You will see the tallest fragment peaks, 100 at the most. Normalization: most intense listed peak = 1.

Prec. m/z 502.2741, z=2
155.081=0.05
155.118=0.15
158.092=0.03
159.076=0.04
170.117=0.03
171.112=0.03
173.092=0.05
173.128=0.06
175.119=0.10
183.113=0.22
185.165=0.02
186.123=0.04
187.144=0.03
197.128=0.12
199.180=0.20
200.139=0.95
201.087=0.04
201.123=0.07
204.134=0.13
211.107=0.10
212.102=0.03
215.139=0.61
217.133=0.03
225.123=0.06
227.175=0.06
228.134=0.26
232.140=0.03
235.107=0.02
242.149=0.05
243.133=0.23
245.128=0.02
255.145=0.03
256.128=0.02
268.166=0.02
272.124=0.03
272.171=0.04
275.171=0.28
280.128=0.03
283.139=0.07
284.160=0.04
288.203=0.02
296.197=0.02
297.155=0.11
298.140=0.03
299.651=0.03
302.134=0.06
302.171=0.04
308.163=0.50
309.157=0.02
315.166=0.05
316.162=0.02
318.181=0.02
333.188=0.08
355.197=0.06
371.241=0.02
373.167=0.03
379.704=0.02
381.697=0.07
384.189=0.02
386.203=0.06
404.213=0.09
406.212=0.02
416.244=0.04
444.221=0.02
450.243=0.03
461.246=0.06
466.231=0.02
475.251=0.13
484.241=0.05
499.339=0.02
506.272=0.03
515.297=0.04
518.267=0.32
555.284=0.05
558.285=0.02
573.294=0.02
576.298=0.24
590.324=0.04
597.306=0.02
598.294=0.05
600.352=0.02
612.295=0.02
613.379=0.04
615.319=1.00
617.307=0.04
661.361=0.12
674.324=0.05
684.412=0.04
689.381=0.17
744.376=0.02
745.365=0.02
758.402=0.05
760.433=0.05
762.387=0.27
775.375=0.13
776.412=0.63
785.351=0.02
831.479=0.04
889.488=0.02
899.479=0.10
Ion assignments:
204.134  y2
275.171  y3
404.213  y4
475.251  y5
576.298  y6
689.381  y7
776.412  y8
228.134  b2
315.166  b3
186.123  y2-H2O
386.203  y4-H2O
558.285  y6-H2O
758.402  y8-H2O
379.704  y8-H2O^2
211.107  b2-NH3
297.155  b3-H2O
298.140  b3-NH3
200.139  a2
272.124  int AEA
284.160  int SLT-H2O
302.134  int TAE
302.171  int SLT
Peptide: NLSLTAEAGK (99%)
Modified residues: none | Elemental formula: C42H74N12O16 | Monoisotopic mass: 1002.5346 Da | Error: -0.9 ppm | Matched intensity: 36% | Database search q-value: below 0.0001 | Source protein: Efflux ABC transporter, transmembrane ATP-binding protein (SPO3030, Q5LP22) | Location: 399-408 | Species: Ruegeria pomeroyi | Observed mass: 1002.534 Da
Apparently also in the isolation window: EIFPGQTGR/2 at m/z 502.76, with y1 175.119, y2 232.140, b2 243.133, y3 333.188, y4 461.246, y5 518.267, y6 615.319, y7 762.387

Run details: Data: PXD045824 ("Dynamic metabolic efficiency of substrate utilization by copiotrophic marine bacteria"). The study covers Alteromonas macleodii and Ruegeria pomeroyi DSS-3. Digestion: trypsin. These spectra were measured on Orbitrap Fusion.